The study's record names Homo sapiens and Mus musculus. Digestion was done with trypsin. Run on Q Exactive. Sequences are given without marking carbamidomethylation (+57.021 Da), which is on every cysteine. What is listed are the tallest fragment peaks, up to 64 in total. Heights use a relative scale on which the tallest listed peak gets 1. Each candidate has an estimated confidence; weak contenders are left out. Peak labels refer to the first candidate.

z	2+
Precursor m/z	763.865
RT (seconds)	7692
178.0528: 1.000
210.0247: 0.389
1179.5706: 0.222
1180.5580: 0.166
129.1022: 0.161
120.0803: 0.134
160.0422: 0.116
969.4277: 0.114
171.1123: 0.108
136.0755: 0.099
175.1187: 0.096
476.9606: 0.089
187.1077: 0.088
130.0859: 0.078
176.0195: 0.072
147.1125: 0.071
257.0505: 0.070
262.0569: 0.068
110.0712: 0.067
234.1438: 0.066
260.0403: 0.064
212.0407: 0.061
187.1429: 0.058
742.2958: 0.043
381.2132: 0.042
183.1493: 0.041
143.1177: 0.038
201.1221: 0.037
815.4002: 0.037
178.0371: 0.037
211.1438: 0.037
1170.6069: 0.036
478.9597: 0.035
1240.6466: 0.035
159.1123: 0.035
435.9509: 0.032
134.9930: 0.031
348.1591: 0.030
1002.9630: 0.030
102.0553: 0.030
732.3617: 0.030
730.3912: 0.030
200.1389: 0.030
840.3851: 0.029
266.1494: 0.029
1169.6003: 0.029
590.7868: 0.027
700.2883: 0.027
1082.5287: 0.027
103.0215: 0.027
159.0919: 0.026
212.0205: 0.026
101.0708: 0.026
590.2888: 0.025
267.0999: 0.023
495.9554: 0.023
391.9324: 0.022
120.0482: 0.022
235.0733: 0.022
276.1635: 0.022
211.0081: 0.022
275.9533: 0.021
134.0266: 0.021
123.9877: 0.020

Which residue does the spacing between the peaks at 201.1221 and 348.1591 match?
Peak-to-peak difference 147.0370; matches methionine (M) with oxidation, residue mass 147.0354.

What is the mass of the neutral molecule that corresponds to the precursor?
Neutral mass = 2 × (m/z − 1.00728) = 1525.715 Da.

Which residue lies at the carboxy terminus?
K = lysine.

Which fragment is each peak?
[(102.0553, "imm. E"), (120.0803, "imm. F"), (129.1022, "y1-18"), (130.0859, "y1-17"), (147.1125, "y1"), (201.1221, "b2"), (234.1438, "y2"), (348.1591, "b3"), (381.2132, "y3"), (590.2888, "y10^2+"), (590.7868, "y10^2+ 13C"), (840.3851, "y7"), (969.4277, "y8"), (1082.5287, "y9"), (1179.5706, "y10")]

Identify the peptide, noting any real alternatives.
LSM(+15.99)PIECAEVFSK
Match confidence: 0.99

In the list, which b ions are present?
b2 and b3.

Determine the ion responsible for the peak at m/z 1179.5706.
At m/z 1179.5706: y10, corresponding to the last 10 residues (PIECAEVFSK), charge 1+.